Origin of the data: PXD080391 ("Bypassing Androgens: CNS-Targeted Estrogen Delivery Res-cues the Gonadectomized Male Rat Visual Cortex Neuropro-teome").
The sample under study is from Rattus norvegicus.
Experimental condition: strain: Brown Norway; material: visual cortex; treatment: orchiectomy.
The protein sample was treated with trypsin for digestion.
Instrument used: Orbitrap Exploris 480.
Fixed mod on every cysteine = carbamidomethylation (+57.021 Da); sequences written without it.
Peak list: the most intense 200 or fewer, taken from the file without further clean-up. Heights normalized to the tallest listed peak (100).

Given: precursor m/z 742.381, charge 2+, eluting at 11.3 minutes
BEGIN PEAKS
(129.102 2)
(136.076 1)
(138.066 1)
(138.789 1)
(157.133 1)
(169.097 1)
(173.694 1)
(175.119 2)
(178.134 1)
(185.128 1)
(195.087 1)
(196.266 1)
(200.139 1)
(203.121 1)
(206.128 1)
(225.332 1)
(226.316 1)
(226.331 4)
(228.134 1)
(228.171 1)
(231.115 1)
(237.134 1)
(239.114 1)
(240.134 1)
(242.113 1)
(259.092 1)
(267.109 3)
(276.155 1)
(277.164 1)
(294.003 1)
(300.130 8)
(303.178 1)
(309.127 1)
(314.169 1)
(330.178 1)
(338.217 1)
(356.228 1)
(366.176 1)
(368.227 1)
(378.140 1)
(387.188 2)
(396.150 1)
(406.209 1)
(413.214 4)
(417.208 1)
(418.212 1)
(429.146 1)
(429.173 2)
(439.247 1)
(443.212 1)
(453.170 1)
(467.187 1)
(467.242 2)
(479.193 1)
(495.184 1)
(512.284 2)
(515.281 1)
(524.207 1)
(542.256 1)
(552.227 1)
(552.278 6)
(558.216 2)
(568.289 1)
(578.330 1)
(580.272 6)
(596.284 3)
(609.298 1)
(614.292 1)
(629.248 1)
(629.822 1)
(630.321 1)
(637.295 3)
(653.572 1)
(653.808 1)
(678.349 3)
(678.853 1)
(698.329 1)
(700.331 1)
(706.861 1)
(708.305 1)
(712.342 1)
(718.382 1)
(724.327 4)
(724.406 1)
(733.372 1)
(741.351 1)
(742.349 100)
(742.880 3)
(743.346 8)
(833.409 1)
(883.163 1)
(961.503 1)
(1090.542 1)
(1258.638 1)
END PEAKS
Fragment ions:
175.12	y1
303.18	y2
417.21	y7^2
629.82	y11^2
630.32	y11^2 isotope
678.35	y12^2
678.85	y12^2 isotope
706.86	y13^2
718.38	y6
733.37	precursor-18^2
833.41	y7
961.50	y8
1090.54	y9
1258.64	y11
Candidates, best first:
1. AGPPAEKDKASEQR, probability 0.90
Calculated mass: 1482.7427 Da | Share of listed intensity explained: 5% | Backbone bonds with an ion: 9 of 13 | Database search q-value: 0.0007